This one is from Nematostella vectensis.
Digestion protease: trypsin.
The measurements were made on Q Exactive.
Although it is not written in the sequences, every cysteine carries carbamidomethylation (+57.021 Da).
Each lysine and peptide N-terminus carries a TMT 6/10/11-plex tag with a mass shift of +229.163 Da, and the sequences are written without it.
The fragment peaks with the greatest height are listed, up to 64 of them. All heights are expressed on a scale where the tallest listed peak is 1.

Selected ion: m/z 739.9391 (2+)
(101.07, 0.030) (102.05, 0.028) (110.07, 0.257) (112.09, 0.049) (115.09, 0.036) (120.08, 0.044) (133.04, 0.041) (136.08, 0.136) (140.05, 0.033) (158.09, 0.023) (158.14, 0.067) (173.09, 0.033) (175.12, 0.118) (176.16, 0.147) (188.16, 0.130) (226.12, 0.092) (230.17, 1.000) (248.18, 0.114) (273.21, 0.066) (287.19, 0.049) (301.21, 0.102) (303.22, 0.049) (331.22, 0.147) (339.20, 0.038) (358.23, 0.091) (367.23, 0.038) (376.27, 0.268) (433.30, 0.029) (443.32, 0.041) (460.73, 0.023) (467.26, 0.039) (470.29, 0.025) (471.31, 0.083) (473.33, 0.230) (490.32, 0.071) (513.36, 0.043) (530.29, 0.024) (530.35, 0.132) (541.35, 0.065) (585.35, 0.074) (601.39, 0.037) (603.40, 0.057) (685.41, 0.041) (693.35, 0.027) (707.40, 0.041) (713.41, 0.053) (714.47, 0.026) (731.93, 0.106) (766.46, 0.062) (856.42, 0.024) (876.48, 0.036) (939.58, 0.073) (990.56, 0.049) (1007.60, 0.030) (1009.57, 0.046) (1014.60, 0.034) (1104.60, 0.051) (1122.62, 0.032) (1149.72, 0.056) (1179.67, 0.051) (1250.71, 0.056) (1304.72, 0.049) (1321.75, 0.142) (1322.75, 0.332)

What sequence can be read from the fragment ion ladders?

The precursor at m/z 739.9391, charge 2+, has a neutral mass of 1477.864 Da.

With water plus a proton (19.018) as the starting point, the y ladder from the C-terminus reads:
y1 376.27: +357.25 = K(+229.16)
y2 490.32: +114.05 = N
y3 603.40: +113.08 = L/I
y4 766.46: +163.06 = Y
Last y ion to MH+: 712.41 = a gap of unknown composition

The b ladder begins at 1.007 (a proton) and is read from the N-terminus:
b1 301.21: +300.20 = A with the terminal +229.16
b2 358.23: +57.02 = G
b3 471.31: +113.08 = L/I
b4 585.35: +114.04 = N
b5 713.41: +128.06 = Q
b6 876.48: +163.07 = Y
Last b ion to whole peptide (MH+, less water): 584.38 = a gap of unknown composition

We match the spectrum to AGLNQYLNK, calculated mass 1477.866 Da. The ladders do not distinguish L from I.

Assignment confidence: confident, 99%
Assignments:
230.17,tag ion
376.27,y(1)
136.08,immonium Y
301.21,b(1)
358.23,b(2)
471.31,b(3)
585.35,b(4)
490.32,y(2)
273.21,a(1)
766.46,y(4)
603.40,y(3)
713.41,b(5)
685.41,a(5)
443.32,a(3)
876.48,b(6)
101.07,immonium Q